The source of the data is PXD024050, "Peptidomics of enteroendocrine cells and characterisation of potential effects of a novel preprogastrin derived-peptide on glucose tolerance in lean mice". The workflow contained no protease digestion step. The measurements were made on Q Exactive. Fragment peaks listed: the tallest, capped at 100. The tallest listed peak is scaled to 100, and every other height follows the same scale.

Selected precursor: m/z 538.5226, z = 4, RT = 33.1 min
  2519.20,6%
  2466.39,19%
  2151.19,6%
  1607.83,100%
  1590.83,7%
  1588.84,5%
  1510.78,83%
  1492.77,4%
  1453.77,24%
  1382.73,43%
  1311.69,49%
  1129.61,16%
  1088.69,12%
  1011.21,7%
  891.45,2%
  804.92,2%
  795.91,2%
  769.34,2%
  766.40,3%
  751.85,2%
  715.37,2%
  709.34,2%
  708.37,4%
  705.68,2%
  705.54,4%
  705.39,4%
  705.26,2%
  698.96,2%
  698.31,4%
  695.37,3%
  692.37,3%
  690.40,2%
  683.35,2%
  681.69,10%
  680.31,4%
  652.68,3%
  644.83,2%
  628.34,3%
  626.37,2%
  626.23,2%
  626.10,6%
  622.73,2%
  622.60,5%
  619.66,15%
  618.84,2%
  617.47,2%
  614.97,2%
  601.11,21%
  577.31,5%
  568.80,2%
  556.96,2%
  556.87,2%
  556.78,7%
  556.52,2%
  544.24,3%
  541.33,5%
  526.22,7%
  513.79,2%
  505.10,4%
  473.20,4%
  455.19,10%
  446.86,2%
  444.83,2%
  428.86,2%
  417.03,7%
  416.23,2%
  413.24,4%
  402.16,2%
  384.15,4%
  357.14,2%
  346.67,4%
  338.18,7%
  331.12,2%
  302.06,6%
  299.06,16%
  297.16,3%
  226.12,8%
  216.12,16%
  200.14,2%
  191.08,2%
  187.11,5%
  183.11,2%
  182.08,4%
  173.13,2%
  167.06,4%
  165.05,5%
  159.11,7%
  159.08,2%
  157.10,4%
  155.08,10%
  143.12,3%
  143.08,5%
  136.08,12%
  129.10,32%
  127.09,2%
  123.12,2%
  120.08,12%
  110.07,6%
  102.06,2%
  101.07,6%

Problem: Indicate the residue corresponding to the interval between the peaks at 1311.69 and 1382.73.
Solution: A difference of 71.04 is observed; it matches alanine (A), residue mass 71.04.

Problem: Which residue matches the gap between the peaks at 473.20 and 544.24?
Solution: The distance between the peaks is 71.04, which fits the residue mass of alanine (A), 71.04.

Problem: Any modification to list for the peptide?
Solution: No, none to report.

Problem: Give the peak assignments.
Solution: 413.24 is y6 2+, 577.31 is y9 2+ +QAE, 1311.69 is y11 +GT, 1382.73 is y12 +A, 1453.77 is y13 +A, 1510.78 is y14 +G, 1607.83 is y15 +P, 159.08 is b2 +TG, 331.12 is b4 +GD, 402.16 is b5 +A, 473.20 is b6 +A, 544.24 is b7 +A, 698.31 is b9 +PG, 769.34 is b10 +A, 695.37 is y5-NH3, 568.80 is y9-NH3 2+, 683.35 is y12-NH3 2+, 1492.77 is y14-H2O, 1590.83 is y15-NH3, 795.91 is y15-NH3 2+, 384.15 is b5-H2O, 455.19 is b6-H2O, 526.22 is b7-H2O, 127.09 is int. PG-CO, 143.08 is int. AA, 155.08 is int. PG, 226.12 is int. APG, 297.16 is int. AAPG, 101.07 is imm. Q, 102.06 is imm. E, 110.07 is imm. H, 120.08 is imm. F

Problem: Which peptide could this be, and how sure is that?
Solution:
1. TGGDAAAPGAAGTQAELPHRRF, 99%

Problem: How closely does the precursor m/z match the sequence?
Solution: The m/z should be 538.5227 in theory, so the error is -0.2 ppm.

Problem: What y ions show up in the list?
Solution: y6, y9, y11, y12, y13, y14 and y15.